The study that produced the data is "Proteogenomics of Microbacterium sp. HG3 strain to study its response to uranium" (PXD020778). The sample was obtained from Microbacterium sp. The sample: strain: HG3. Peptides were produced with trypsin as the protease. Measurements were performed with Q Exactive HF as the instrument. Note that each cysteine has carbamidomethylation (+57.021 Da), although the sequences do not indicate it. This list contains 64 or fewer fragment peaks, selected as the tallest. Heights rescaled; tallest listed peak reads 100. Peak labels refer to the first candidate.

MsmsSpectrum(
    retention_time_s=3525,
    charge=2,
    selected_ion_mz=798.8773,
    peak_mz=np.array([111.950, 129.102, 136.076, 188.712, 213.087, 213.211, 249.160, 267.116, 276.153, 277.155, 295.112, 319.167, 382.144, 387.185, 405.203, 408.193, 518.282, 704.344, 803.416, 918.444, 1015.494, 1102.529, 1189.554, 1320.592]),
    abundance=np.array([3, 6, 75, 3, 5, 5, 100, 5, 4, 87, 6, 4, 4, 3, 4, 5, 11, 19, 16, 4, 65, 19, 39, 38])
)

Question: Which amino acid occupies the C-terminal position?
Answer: Lysine, written K.

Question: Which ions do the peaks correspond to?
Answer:
y1-H2O+	129.102
imm. Y	136.076
internal PD	213.087
a2+	249.160
internal YM-CO	267.116
y2+	276.153
b2+	277.155
internal YM	295.112
internal YMS	382.144
y3-H2O+	387.185
y3+	405.203
b3+	408.193
y4+	518.282
y6+	704.344
y7+	803.416
y8+	918.444
y9+	1015.494
y10+	1102.529
y11+	1189.554
y12+	1320.592

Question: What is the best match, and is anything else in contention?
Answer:
1. IYMSSPDVGELEEK - 0.99

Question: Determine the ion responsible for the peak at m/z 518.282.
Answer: The ion y4+ gives the peak at m/z 518.282; it corresponds to the last 4 residues (LEEK), charge 1+.

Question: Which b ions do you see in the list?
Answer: b2 and b3.